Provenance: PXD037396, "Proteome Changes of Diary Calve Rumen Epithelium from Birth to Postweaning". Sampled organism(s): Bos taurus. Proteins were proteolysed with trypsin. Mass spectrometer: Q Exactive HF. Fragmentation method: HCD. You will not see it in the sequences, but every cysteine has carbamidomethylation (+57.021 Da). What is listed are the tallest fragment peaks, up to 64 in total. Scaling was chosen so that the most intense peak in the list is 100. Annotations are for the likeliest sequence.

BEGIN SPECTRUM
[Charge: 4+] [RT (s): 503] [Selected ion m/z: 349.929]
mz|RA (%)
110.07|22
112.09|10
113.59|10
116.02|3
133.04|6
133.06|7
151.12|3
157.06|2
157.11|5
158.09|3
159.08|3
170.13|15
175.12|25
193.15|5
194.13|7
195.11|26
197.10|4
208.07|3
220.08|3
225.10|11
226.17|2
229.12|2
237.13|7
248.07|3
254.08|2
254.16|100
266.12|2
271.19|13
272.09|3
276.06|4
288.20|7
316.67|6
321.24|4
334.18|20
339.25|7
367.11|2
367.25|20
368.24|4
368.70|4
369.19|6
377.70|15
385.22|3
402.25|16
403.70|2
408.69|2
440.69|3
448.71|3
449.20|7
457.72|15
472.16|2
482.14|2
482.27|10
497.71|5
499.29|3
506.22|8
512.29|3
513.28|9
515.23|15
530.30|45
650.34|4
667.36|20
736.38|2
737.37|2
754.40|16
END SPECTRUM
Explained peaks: 175.12 (y1), 288.20 (y2), 402.25 (y3), 530.30 (y4), 667.36 (y5), 334.18 (y5 2+), 754.40 (y6), 377.70 (y6 2+), 457.72 (y7 2+), 515.23 (y8 2+), 254.16 (b2), 367.25 (b3), 482.27 (b4), 157.11 (y1-H2O), 158.09 (y1-NH3), 385.22 (y3-NH3), 512.29 (y4-H2O), 513.28 (y4-NH3), 650.34 (y5-NH3), 736.38 (y6-H2O), 737.37 (y6-NH3), 368.70 (y6-H2O 2+), 448.71 (y7-H2O 2+), 449.20 (y7-NH3 2+), 506.22 (y8-H2O 2+), 237.13 (b2-NH3), 226.17 (a2), 339.25 (a3), 197.10 (int(SH-CO)), 220.08 (int(CS-CO)), 225.10 (int(SH)), 229.12 (int(ID)), 248.07 (int(CS)), 266.12 (int(HQ)), 276.06 (int(DC)), 110.07 (imm(H)), 112.09 (imm(R-NH3)), 133.04 (imm(C(cam)))
Possible sequences:
- RPIDCSHQNLR as its M+1 isotope | almost certain
Mods: only the fixed ones
Monoisotopic mass: 1394.6837 Da
Backbone bonds with an ion: 9 of 10
Source protein: Alpha-2-macroglobulin like 1 (A2ML1, F1MB32)
Species: Bos taurus
Residues whose order the peaks leave open: R1-P2